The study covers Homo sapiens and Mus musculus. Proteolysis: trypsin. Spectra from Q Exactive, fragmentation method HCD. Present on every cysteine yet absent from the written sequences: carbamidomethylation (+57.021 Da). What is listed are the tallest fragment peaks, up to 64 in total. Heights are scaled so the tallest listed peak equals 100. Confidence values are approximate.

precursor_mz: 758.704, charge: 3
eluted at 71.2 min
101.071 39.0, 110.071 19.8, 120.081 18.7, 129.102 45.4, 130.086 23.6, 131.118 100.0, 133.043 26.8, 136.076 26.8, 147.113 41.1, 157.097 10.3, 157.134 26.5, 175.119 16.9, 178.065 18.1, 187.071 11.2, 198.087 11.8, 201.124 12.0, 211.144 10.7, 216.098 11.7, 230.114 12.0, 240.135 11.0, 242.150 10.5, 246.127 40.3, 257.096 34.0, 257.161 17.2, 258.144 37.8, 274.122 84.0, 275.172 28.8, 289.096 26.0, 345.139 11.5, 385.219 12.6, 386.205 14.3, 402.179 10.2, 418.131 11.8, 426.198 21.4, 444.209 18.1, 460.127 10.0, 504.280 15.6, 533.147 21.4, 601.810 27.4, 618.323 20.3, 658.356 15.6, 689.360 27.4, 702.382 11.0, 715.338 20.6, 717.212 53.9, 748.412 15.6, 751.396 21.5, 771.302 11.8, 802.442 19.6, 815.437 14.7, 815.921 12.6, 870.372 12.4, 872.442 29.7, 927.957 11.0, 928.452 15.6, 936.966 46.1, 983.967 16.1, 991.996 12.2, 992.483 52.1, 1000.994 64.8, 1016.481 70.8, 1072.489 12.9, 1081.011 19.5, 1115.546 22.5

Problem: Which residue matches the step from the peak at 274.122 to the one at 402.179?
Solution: A residue mass of 128.059, that of glutamine (Q), matches the observed gap of 128.057.

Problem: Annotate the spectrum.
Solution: 147.113 -> y1; 275.172 -> y2; 504.280 -> y4; 618.323 -> y5; 689.360 -> y6; 802.442 -> y7; 601.810 -> y10^2+; 658.356 -> y11^2+; 751.396 -> y12^2+; 872.442 -> y14^2+; 936.966 -> y15^2+; 1000.994 -> y16^2+; 1081.011 -> y17^2+; 274.122 -> b2; 402.179 -> b3; 1072.489 -> b8; 129.102 -> y1-H2O; 130.086 -> y1-NH3; 257.161 -> y2-H2O; 258.144 -> y2-NH3; 385.219 -> y3-H2O; 386.205 -> y3-NH3; 927.957 -> y15-H2O^2+; 928.452 -> y15-NH3^2+; 991.996 -> y16-H2O^2+; 992.483 -> y16-NH3^2+; 246.127 -> a2; 198.087 -> internal NT-H2O; 216.098 -> internal NT; 230.114 -> internal TQ; 289.096 -> internal CQ; 101.071 -> Q immonium; 133.043 -> C(cam) immonium

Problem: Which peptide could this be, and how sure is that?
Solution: LCQENQWLRDELANTQQK, 99%

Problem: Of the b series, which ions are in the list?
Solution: b2, b3 and b8.

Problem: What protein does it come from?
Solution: Kinesin light chain 1 (KLC1, Q07866, Homo sapiens), residues 113 to 130 (not unique: other genes encoding it, 1).

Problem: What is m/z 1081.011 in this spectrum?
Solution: What appears at m/z 1081.011 is y17^2+, namely the last 17 residues (CQENQWLRDELANTQQK), charge 2+.

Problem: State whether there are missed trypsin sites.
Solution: Yes, 1: after R9.